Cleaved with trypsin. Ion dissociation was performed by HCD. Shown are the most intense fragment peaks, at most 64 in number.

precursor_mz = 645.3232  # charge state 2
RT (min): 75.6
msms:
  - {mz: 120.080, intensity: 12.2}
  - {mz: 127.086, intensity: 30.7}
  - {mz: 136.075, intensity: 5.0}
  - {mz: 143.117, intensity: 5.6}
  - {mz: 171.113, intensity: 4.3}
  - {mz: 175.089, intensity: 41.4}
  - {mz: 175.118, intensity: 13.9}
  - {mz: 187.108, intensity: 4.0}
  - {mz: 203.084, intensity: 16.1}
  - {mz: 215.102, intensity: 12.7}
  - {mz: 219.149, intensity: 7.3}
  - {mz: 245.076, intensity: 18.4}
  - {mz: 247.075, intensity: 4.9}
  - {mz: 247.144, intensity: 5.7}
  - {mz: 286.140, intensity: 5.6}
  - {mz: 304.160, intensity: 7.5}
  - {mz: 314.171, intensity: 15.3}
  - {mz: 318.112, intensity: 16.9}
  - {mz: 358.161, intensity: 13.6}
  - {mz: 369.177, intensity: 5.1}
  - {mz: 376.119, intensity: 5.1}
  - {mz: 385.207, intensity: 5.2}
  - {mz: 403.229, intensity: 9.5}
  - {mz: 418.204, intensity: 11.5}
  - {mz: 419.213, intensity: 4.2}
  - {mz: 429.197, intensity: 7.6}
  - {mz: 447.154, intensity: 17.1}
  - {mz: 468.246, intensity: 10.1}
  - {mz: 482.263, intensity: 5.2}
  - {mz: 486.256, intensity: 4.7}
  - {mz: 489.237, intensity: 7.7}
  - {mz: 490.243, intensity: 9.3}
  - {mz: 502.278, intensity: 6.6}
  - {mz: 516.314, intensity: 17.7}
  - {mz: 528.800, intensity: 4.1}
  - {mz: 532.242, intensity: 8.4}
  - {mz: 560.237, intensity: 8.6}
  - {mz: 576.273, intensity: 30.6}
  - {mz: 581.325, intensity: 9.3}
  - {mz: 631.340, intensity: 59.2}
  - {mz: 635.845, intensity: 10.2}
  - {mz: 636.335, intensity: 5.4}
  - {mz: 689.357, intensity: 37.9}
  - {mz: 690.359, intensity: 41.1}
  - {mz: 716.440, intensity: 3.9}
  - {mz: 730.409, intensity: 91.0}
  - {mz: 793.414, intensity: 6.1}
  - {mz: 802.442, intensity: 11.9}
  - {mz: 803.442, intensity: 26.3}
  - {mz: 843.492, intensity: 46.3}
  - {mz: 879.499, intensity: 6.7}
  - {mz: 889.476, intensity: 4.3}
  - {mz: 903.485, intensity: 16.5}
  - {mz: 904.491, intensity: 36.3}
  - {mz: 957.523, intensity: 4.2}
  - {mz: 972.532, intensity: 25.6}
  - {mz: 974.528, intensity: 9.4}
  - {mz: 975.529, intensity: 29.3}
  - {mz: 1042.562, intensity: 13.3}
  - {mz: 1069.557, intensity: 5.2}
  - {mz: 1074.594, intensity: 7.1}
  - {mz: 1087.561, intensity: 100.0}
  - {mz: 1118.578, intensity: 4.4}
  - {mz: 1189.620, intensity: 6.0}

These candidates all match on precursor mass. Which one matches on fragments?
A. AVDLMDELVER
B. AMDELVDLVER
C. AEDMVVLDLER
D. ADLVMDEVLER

B, AMDELVDLVER. Matched fragment ions of the b and y series: 6 for A, 13 for B, 5 for C and 3 for D.

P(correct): 0.99
Identified fragments: {"1087.561": "y9+", "730.409": "y6+", "631.340": "y5+", "843.492": "y7+", "175.089": "a2+", "972.532": "y8+", "245.076": "int DE", "516.314": "y4+", "447.154": "b4+", "318.112": "b3+", "203.084": "b2+", "175.118": "y1+", "358.161": "int DEL", "403.229": "y3+", "560.237": "b5+", "532.242": "a5+", "304.160": "y2+", "1069.557": "y9-H2O+", "376.119": "int MDE", "247.075": "int MD"}
Further peaks fit a co-eluting peptide: VDVATILSAGADR, 2+, precursor 644.35. Ions: b2+ 215.102, b3+ 314.171, b4+ 385.207, y4+ 418.204, b5+ 486.256, y6+ 576.273, y7+ 689.357, y8+ 802.442, y9+ 903.485, y10+ 974.528